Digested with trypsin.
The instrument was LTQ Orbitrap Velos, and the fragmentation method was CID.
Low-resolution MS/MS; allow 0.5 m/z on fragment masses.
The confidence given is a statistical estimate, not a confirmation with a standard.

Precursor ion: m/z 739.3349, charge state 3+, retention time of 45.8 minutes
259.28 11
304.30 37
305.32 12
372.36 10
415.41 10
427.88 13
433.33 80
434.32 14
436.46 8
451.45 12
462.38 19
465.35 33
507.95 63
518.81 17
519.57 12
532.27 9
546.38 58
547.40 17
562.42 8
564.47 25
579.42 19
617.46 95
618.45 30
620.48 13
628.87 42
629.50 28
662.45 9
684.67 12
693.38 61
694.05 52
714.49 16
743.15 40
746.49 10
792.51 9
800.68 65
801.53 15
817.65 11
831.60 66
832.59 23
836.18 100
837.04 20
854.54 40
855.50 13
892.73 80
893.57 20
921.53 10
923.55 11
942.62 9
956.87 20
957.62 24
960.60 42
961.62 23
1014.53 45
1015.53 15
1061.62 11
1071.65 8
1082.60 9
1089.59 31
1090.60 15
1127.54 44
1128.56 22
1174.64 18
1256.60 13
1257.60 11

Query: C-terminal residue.
Residue: arginine (R).

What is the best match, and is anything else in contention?
(+304.21)-C(+57.02)NM(+15.99)QC(+57.02)LEEVDALEER, very strong

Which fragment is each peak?
y2+ +ER (304.30), y3+ +E (433.33), y4+ +L (546.38), y5+ +A (617.46), y7+ +VD (831.60), y8+ +E (960.60), y9+ +E (1089.59), b1+ +(+304.21)-C(+57.02) (465.35), b2+ +N (579.42), b4+ +M(+15.99)Q (854.54), b5+ +C(+57.02) (1014.53), b6+ +L (1127.54), b7+ +E (1256.60), b7++ (628.87), b8++ +E (693.38), b9++ +V (743.15), b10++ +D (800.68), b11++ +A (836.18), b12++ +L (892.73), y6-H2O+ (714.49), y8-H2O+ (942.62), y9-H2O+ (1071.65), b2-NH3+ (562.42), y3+ isotope (434.32), y4+ isotope (547.40), y5+ isotope (618.45), y7+ isotope (832.59), b4+ isotope (855.50), y8+ isotope (961.62), b5+ isotope (1015.53), y9+ isotope (1090.60), b6+ isotope (1128.56), b7+ isotope (1257.60)

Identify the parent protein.
Thiopurine S-methyltransferase (Tpmt, Q9Z0T0, Rattus norvegicus), residues 207 to 221.